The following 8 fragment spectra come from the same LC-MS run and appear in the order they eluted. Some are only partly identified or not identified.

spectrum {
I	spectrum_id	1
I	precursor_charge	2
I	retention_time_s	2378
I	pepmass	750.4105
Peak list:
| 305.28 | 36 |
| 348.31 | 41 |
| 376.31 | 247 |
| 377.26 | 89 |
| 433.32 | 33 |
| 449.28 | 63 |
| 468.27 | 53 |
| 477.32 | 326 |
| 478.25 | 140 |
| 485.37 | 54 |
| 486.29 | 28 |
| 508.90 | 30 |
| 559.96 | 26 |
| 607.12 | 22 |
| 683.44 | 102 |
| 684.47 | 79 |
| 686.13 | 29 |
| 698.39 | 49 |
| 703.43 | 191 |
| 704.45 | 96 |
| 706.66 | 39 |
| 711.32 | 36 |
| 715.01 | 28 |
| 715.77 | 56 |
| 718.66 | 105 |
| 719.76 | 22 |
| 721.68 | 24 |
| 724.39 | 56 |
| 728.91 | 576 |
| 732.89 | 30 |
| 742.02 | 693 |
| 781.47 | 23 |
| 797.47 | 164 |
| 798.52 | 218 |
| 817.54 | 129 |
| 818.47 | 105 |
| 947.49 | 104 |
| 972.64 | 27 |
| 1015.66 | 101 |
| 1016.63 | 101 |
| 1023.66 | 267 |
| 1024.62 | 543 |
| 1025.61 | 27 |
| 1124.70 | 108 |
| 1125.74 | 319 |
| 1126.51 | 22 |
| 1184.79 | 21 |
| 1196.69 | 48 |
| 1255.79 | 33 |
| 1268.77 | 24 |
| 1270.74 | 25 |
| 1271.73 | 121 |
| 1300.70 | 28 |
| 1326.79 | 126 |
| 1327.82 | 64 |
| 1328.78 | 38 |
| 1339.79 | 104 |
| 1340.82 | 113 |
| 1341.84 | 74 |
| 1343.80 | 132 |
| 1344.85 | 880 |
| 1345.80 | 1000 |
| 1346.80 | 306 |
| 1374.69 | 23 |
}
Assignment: [TMTpro]-ATPENPTPAAAR
Certainty: favoured, 65%
Peak labels: 485.37: y5 | 683.44: y7 | 797.47: y8 | 1023.66: y10 | 1124.70: y11 | 376.31: b1 | 477.32: b2 | 703.43: b4 | 817.54: b5 | 1015.66: b7 | 468.27: y5-NH3 | 348.31: a1 | 449.28: a2 | 377.26: b1 13C | 478.25: b2 13C | 704.45: b4 13C

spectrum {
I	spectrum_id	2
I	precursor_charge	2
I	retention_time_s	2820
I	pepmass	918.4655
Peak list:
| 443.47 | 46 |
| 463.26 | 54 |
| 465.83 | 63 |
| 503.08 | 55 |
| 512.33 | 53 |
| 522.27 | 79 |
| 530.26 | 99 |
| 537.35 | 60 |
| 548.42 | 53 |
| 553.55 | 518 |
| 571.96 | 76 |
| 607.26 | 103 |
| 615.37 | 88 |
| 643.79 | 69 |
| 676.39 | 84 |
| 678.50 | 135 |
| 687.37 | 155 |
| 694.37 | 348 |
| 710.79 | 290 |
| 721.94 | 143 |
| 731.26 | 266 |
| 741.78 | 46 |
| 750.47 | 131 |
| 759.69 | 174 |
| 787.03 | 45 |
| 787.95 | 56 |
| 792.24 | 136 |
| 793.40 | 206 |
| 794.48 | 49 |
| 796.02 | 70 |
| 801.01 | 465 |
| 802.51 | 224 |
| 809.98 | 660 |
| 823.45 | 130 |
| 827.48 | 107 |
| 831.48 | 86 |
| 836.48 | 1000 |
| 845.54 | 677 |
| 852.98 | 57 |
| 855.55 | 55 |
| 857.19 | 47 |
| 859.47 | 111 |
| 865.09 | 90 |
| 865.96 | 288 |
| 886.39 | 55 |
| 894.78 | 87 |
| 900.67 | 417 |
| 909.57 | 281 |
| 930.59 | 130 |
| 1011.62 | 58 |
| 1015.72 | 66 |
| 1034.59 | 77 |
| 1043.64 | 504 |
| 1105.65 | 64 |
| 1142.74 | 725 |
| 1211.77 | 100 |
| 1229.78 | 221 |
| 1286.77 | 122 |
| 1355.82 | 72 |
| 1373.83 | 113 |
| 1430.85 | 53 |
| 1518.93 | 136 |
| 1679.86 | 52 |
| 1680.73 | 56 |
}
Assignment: [TMTpro]-TMGHAGAIVSGSSGTAQ
Certainty: secure, 99%
Molecular formula: C69[13C]7H127N21[15N]2O27S | Precursor error: -0.2 ppm | Order not fixed by the main ion series: G3-H4, S13-G14
Peak labels: 463.26: y5 | 607.26: y7 | 694.37: y8 | 793.40: y9 | 1034.59: y12 | 1105.65: y13 | 1430.85: y16 | 537.35: b2 | 802.51: b5 | 859.47: b6 | 930.59: b7 | 1043.64: b8 | 1142.74: b9 | 571.96: b9^2+ | 1229.78: b10 | 615.37: b10^2+ | 1286.77: b11 | 1373.83: b12 | 687.37: b12^2+ | 759.69: b14^2+ | 809.98: b15^2+ | 845.54: b16^2+ | 676.39: y8-H2O | 1211.77: b10-H2O | 1355.82: b12-H2O | 801.01: b15-H2O^2+ | 831.48: a6 | 1015.72: a8 | 731.26: b4 or b13^2+ | 909.57: precursor-H2O^2+ | 794.48: y9 13C

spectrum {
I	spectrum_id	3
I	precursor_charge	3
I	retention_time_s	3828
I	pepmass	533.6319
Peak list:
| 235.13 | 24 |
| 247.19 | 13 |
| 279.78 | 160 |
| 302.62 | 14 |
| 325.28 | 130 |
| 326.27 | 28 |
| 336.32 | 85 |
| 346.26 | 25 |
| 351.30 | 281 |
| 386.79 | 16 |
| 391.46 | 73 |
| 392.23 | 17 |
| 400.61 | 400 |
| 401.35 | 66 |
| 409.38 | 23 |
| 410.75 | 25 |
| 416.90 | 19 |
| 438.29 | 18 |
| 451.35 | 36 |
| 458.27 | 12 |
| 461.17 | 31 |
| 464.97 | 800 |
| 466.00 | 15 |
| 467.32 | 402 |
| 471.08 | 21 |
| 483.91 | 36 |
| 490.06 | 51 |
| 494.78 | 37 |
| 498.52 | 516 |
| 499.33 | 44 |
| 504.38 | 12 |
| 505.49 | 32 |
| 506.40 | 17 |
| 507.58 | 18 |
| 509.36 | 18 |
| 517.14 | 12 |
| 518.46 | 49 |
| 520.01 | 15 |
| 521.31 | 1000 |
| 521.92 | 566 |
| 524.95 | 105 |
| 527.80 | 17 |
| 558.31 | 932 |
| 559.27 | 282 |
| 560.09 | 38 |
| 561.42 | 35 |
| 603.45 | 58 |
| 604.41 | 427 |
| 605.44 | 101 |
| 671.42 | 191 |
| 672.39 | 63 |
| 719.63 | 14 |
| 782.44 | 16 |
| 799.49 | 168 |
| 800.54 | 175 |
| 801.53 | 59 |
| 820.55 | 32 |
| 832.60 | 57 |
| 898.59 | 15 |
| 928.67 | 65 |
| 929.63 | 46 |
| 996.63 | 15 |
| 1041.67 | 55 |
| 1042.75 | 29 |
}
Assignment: [TMTpro]-AQ[Deamidated]VPVQLPDGNR
Certainty: probable, 85%
Competing matches: [TMTpro]-AQVPVQ[Deamidated]LPDGNR - outside chance, 10%
Localization is not certain.
Molecular formula: C63[13C]7H116N18[15N]2O22 | Precursor error: -0.6 ppm | Order not fixed by the main ion series: A1-Q2, G10-R12
Peak labels for the leading candidate: 346.26: y3 | 461.17: y4 | 558.31: y5 | 279.78: y5^2+ | 671.42: y6 | 336.32: y6^2+ | 799.49: y7 | 400.61: y7^2+ | 498.52: y9^2+ | 505.49: b2 | 604.41: b3 | 351.30: b4^2+ | 800.54: b5 | 928.67: b6 | 464.97: b6^2+ | 1041.67: b7 | 521.31: b7^2+ | 603.45: y11-H2O^2+ | 559.27: y5 13C | 605.44: b3 13C | 672.39: y6 13C | 801.53: b5 13C | 929.63: b6 13C | 1042.75: b7 13C

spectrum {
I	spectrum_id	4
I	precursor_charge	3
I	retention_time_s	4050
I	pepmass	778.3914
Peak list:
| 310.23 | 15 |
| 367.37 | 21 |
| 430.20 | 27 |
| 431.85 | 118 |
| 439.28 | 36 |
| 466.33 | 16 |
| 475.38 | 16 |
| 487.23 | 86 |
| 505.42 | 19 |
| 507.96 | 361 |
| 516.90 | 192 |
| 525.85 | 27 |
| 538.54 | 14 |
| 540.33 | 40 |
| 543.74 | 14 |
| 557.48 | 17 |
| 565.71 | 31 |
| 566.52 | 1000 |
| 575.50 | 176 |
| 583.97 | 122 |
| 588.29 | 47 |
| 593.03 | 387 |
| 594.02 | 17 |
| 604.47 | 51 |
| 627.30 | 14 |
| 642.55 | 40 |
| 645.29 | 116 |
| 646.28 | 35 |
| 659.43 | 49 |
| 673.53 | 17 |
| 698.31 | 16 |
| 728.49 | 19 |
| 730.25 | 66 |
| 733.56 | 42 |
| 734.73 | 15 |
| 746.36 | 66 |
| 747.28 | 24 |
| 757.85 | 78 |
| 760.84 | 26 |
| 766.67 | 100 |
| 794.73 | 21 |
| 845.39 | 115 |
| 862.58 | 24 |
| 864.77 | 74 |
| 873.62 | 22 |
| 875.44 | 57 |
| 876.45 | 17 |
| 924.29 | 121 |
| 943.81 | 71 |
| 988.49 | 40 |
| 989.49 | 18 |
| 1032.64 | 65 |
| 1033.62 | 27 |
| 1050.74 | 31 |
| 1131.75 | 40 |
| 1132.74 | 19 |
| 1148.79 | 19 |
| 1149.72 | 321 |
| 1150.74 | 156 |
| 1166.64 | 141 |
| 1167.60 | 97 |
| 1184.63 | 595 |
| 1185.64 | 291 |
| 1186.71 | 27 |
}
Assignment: [TMTpro]-TVVEESTVPVIETGTGNC[Carbamidomethyl]H
Certainty: secure, 99%
Molecular formula: C92[13C]7H162N24[15N]2O36S | Precursor error: -0.8 ppm | Order not fixed by the main ion series: T1-V2, S6-T7, P9-V10, N17-H19
Peak labels: 430.20: y3 | 487.23: y4 | 588.29: y5 | 645.29: y6 | 746.36: y7 | 875.44: y8 | 988.49: y9 | 1184.63: y11 | 593.03: y11^2+ | 642.55: y12^2+ | 505.42: b2 | 604.47: b3 | 733.56: b4 | 862.58: b5 | 431.85: b5^2+ | 1050.74: b7 | 1149.72: b8 | 575.50: b8^2+ | 794.73: b12^2+ | 845.39: b13^2+ | 873.62: b14^2+ | 924.29: b15^2+ | 1166.64: y11-H2O | 583.97: y11-H2O^2+ | 1032.64: b7-H2O | 1131.75: b8-H2O | 646.28: y6 13C | 734.73: b4 13C | 747.28: y7 13C | 876.45: y8 13C | 989.49: y9 13C | 1033.62: b7-H2O 13C | 1132.74: b8-H2O 13C | 1150.74: b8 13C | 1167.60: y11-H2O 13C | 1185.64: y11 13C

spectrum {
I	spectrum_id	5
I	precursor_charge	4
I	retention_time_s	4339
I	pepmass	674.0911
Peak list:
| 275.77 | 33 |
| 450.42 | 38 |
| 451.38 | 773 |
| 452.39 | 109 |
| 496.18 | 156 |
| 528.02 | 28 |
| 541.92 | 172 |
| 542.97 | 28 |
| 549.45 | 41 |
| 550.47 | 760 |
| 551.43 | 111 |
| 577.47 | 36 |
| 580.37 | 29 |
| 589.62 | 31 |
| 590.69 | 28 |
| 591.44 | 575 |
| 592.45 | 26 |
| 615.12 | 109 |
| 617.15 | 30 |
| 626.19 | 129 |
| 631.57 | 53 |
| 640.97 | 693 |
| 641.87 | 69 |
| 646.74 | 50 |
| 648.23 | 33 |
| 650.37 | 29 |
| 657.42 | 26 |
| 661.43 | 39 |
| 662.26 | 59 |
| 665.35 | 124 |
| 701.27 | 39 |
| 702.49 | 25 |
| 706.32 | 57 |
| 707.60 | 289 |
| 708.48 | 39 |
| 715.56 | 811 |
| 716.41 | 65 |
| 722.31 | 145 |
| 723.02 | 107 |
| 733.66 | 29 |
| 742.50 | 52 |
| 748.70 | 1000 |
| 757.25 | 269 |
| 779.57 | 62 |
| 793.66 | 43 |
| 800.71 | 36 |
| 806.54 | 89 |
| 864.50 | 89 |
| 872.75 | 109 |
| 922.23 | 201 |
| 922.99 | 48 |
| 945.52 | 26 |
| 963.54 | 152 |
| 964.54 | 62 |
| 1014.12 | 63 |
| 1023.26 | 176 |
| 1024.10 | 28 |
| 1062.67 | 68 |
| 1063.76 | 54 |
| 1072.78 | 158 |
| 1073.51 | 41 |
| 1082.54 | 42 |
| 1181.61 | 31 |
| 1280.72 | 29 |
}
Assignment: [TMTpro]-EDIDNGMELGC[Carbamidomethyl]AHPMGPLK[TMTpro] isolated at M+1
Certainty: favoured, 65%
Competing matches: [TMTpro]-IFDPDAVDEYFDAPEDVK[TMTpro] - outside chance, 5%
The fragments do not clearly separate these candidates.
Peak labels for the leading candidate: 451.38: y1 | 872.75: y13^2+ | 1072.78: y17^2+ | 715.56: y17^3+ | 549.45: b2 | 662.26: b3 | 922.23: b14^2+ | 452.39: y1 13C

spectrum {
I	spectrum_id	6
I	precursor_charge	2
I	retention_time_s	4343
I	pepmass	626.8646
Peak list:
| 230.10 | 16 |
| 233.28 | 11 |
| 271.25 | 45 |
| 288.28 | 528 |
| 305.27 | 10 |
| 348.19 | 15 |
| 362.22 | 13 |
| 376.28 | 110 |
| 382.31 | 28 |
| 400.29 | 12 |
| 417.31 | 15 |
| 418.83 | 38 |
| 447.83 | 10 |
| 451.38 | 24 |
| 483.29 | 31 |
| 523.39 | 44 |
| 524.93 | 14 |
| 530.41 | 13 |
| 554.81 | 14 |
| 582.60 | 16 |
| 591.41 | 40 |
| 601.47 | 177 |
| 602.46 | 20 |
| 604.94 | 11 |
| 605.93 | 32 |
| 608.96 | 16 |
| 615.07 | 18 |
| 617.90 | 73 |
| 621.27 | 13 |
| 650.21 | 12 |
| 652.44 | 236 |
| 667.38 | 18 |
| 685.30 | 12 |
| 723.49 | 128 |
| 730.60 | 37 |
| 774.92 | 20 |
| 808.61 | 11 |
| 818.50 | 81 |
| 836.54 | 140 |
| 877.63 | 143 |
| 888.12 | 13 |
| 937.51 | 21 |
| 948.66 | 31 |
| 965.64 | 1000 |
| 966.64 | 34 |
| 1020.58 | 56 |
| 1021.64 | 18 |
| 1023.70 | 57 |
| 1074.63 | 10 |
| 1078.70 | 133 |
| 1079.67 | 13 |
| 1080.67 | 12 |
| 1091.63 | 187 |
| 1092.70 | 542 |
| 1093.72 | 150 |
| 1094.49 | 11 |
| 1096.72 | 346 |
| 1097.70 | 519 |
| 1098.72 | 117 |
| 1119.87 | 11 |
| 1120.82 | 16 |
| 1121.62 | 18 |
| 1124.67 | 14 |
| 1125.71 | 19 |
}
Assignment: [TMTpro]-AFEAIELR
Certainty: secure, 99%
Molecular formula: C51[13C]7H94N12[15N]2O16 | Precursor error: -0.1 ppm | Order not fixed by the main ion series: none
Peak labels: 288.28: y2 | 601.47: y5 | 730.60: y6 | 877.63: y7 | 376.28: b1 | 523.39: b2 | 652.44: b3 | 723.49: b4 | 836.54: b5 | 965.64: b6 | 1078.70: b7 | 271.25: y2-NH3 | 818.50: b5-H2O | 937.51: a6 | 617.90: precursor-H2O^2+ | 602.46: y5 13C | 966.64: b6 13C | 1079.67: b7 13C

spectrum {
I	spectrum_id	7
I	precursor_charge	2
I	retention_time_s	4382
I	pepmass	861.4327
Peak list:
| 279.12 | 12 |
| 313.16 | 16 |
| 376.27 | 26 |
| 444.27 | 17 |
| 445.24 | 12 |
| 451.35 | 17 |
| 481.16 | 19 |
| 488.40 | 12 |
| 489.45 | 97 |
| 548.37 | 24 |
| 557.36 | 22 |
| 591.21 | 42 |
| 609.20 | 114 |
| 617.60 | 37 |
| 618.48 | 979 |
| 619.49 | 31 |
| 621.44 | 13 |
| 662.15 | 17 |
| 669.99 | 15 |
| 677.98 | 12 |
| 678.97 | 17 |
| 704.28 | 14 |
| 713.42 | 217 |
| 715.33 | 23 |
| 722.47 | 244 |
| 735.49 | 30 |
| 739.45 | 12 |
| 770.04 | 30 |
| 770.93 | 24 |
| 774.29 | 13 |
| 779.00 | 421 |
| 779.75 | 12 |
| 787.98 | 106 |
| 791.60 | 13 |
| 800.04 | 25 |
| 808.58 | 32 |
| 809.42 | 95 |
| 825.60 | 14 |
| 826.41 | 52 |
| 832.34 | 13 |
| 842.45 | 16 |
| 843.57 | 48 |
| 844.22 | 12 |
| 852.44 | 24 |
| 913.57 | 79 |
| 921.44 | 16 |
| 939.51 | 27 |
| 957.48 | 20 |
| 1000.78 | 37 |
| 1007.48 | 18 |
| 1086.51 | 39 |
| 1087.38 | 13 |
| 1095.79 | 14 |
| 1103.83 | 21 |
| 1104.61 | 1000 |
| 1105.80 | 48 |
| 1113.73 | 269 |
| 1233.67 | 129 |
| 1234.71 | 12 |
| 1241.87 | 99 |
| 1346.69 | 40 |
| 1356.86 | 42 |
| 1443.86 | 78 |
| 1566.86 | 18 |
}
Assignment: [TMTpro]-AIEPPTSIQDSME
Certainty: secure, 99%
Molecular formula: C67[13C]7H121N15[15N]2O27S | Precursor error: -0.3 ppm | Order not fixed by the main ion series: P4-T6, M12-E13
Peak labels: 609.20: y5 | 722.47: y6 | 809.42: y7 | 1104.61: y10 | 1233.67: y11 | 1346.69: y12 | 376.27: b1 | 489.45: b2 | 618.48: b3 | 913.57: b6 | 1000.78: b7 | 1113.73: b8 | 1241.87: b9 | 1356.86: b10 | 1443.86: b11 | 1086.51: y10-H2O | 852.44: precursor-H2O^2+ | 619.49: b3 13C | 1087.38: y10-H2O 13C | 1105.80: y10 13C | 1234.71: y11 13C

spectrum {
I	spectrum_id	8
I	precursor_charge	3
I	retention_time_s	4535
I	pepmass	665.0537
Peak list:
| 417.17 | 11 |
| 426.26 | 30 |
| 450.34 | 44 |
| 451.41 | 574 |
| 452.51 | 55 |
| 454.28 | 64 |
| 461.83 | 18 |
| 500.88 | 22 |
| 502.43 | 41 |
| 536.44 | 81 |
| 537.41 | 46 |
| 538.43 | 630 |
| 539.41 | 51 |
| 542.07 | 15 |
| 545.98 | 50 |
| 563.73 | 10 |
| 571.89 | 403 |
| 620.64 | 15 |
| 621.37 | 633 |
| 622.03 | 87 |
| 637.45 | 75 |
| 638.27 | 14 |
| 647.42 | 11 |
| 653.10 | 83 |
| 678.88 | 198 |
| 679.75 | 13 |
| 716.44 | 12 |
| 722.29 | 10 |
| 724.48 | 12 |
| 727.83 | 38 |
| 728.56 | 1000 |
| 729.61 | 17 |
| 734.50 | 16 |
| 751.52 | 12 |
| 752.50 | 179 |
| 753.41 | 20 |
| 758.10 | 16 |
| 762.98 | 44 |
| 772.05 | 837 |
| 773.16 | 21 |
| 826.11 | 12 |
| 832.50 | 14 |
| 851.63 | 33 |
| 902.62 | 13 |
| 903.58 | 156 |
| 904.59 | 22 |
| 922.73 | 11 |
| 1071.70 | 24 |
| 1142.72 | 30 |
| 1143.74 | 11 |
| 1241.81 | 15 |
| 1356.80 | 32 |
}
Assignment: [TMTpro]-LLGEDAPAAVN[Deamidated]VSK[TMTpro]
Certainty: secure, 99%
Molecular formula: C76[13C]14H151N17[15N]4O28 | Precursor error: +0.2 ppm | Order not fixed by the main ion series: L1-A6
Peak labels: 451.41: y1 | 538.43: y2 | 637.45: y3 | 752.50: y4 | 851.63: y5 | 426.26: y5^2+ | 545.98: y8^2+ | 903.58: b6 | 500.88: b7^2+ | 1071.70: b8 | 536.44: b8^2+ | 1142.72: b9 | 571.89: b9^2+ | 1241.81: b10 | 621.37: b10^2+ | 1356.80: b11 | 678.88: b11^2+ | 728.56: b12^2+ | 772.05: b13^2+ | 762.98: b13-H2O^2+ | 452.51: y1 13C | 539.41: y2 13C | 638.27: y3 13C | 753.41: y4 13C

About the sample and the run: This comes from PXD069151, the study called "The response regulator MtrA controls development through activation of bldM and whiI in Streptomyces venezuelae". Origin (species): Streptomyces venezuelae. enzyme=trypsin. These are CID spectra acquired on Orbitrap Eclipse. Expect fragment mass errors of up to 0.5 m/z.